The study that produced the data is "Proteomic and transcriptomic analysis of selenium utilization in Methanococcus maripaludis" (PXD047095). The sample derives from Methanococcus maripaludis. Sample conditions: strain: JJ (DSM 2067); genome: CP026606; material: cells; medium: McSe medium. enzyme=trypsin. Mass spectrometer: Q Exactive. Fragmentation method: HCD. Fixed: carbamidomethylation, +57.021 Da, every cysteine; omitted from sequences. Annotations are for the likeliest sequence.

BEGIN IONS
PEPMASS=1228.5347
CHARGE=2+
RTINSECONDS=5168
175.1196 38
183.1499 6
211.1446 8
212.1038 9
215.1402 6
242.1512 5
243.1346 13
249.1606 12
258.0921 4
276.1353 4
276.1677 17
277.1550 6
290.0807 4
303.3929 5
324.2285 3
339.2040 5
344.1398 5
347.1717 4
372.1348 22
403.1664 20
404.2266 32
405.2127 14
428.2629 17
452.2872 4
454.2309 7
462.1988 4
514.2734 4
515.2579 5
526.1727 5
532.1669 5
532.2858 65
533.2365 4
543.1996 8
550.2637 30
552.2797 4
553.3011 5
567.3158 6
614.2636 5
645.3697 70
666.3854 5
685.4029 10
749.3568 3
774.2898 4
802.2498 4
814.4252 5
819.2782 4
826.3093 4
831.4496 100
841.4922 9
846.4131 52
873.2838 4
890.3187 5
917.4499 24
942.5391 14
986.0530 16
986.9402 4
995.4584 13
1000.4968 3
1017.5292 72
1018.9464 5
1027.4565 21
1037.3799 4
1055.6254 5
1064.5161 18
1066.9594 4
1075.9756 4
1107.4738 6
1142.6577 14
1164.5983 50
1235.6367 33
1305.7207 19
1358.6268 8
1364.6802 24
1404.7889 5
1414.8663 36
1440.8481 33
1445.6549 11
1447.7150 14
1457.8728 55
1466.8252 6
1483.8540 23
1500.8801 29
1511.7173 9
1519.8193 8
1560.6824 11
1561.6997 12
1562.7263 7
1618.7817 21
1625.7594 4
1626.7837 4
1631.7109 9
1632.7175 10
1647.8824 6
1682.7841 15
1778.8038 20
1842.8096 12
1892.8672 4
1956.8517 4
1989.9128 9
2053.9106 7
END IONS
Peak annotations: [(175.1196, "y1"), (212.1038, "int. PN"), (215.1402, "a2"), (242.1512, "int. LQ"), (243.1346, "b2"), (258.0921, "int. CP"), (276.1677, "y2"), (290.0807, "int. EC"), (372.1348, "int. CPN"), (403.1664, "b3"), (404.2266, "y3"), (514.2734, "y4-H2O"), (515.2579, "y4-NH3"), (532.1669, "int. CPNC"), (532.2858, "y4"), (543.1996, "int. PNCGN"), (614.2636, "b5"), (645.3697, "y5"), (774.2898, "b6"), (814.4252, "y6-NH3"), (831.4496, "y6"), (995.4584, "y16-CH4SO++"), (1000.4968, "y7-NH3"), (1017.5292, "y7"), (1018.9464, "y16-NH3++"), (1027.4565, "y16++"), (1107.4738, "y17++"), (1164.5983, "y8"), (1235.6367, "y9"), (1364.6802, "y10"), (1447.7150, "y11-CH4SO"), (1511.7173, "y11"), (1618.7817, "y13-CH4SO"), (1625.7594, "y12"), (1682.7841, "y13"), (1778.8038, "y14-CH4SO"), (1842.8096, "y14"), (1892.8672, "y15-CH4SO"), (1956.8517, "y15"), (1989.9128, "y16-CH4SO"), (2053.9106, "y16")]
Suggested sequence: IECPNCGNM(+15.99)EAFWWLQQTR, probability 0.99
PTMs: oxidation on M9
Elemental formula: C106H154N30O32S3
Monoisotopic mass: 2455.0508 Da
From protein: Transcription factor S (H0S71_03845, A0A2L1CBP1)
Organism: Methanococcus maripaludis
Precursor neutral mass: 2455.055 Da